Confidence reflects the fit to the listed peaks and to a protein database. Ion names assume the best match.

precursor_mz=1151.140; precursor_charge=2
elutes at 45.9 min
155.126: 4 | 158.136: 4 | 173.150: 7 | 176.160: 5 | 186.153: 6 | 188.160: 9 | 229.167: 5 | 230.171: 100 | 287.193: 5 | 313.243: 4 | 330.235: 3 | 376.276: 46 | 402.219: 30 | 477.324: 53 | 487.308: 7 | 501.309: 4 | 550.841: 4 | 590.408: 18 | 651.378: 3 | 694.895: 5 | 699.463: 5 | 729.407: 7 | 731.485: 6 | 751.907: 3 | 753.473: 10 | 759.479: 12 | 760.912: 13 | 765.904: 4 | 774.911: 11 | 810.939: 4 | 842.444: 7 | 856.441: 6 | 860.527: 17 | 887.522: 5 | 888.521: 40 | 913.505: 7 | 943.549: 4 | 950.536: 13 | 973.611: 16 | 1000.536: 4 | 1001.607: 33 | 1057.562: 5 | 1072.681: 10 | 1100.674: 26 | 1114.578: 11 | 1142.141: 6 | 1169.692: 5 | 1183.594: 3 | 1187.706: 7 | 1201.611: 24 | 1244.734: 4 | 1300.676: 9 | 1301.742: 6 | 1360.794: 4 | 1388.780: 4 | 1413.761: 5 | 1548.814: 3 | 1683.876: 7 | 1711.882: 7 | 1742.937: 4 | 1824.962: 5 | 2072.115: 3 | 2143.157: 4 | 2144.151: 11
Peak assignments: 376.276 = y1, 477.324 = y2, 590.408 = y3, 753.473 = y4, 913.505 = y5, 1000.536 = y6, 1057.562 = y7, 1114.578 = y8, 1201.611 = y9, 1300.676 = y10, 1413.761 = y11, 950.536 = y13²⁺, 287.193 = b1, 402.219 = b2, 759.479 = b3, 888.521 = b4, 1001.607 = b5, 1100.674 = b6, 1187.706 = b7, 1244.734 = b8, 1301.742 = b9, 651.378 = b9²⁺, 1388.780 = b10, 694.895 = b10²⁺, 1548.814 = b11, 774.911 = b11²⁺, 1711.882 = b12, 856.441 = b12²⁺, 1824.962 = b13, 1183.594 = y9-H2O, 1169.692 = b7-H2O, 765.904 = b11-H2O²⁺, 731.485 = a3, 860.527 = a4, 973.611 = a5, 1072.681 = a6, 1360.794 = a10, 1683.876 = a12, 1142.141 = parent-H2O²⁺, 487.308 = internal K(tmt)E, 699.463 = internal K(tmt)ELV, 230.171 = tag ion
Putative peptide: (tmt)-GDK(tmt)ELVSGGSC(cam)YITK(tmt)
P(correct): 99%
Calculated monoisotopic mass: 2300.2655 Da
Explained intensity: 83%
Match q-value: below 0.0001
Source protein: Titin (Ttn, A2ASS6)
Residues the ladder does not order: none

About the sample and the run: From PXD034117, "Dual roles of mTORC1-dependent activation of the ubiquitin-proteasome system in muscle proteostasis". The biological material was derived from Mus musculus. Sample conditions: material: skeletal muscle. Peptides were produced with trypsin as the protease. The instrument was Q Exactive HF.